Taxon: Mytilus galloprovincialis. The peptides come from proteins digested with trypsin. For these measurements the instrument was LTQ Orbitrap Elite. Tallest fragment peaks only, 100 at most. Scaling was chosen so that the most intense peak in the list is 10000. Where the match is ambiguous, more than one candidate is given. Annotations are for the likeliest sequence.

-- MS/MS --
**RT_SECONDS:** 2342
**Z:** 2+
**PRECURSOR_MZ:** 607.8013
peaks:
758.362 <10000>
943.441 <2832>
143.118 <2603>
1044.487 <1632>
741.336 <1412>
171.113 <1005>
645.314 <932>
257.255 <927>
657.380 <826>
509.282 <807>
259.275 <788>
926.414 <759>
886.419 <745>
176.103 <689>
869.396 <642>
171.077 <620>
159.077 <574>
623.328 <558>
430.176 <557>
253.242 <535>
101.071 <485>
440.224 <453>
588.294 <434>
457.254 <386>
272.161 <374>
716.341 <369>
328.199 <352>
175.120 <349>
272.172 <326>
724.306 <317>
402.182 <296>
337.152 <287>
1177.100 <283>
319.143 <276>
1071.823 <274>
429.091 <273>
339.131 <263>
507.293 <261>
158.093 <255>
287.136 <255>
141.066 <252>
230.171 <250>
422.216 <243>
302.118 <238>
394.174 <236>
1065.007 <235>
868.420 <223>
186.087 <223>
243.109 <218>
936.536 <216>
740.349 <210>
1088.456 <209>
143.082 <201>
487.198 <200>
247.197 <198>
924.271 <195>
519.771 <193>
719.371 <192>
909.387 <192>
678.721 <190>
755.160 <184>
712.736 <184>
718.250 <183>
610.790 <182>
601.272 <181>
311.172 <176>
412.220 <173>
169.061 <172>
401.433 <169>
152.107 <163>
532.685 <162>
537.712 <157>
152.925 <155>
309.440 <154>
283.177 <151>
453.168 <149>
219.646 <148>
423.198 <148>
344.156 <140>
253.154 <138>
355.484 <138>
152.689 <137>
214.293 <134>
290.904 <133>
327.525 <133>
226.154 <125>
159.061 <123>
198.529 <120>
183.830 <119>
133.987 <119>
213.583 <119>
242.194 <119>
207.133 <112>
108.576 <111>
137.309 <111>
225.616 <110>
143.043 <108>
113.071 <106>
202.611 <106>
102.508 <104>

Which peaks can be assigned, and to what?
101.07 imm(Q); 141.07 int. TG-H2O; 143.08 int. P[Oxidation]G-CO; 143.12 a(2); 158.09 y(1)-NH3; 159.08 int. TG; 171.08 int. P[Oxidation]G; 171.11 b(2); 175.12 y(1); 186.09 int. GQ; 272.16 b(3); 272.17 y(2); 287.14 int. TGQ; 302.12 int. P[Oxidation]GM; 311.17 b(4)-H2O; 430.18 int. QP[Oxidation]GM; 440.22 y(4)-NH3; 457.25 y(4); 487.20 int. P[Oxidation]GMQG; 588.29 y(5); 645.31 y(6); 740.35 b(8)-H2O; 741.34 b(8)-NH3; 758.36 b(8); 869.40 b(9)-NH3; 886.42 b(9); 926.41 b(10)-NH3; 943.44 b(10); 1044.49 y(10)

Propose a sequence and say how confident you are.
#1 GLTGQP[Oxidation]GMQGPR [high]

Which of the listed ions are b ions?
b2, b3, b8, b9 and b10.

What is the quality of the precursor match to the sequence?
Error in ppm: +0.6 (calculated m/z 607.8010).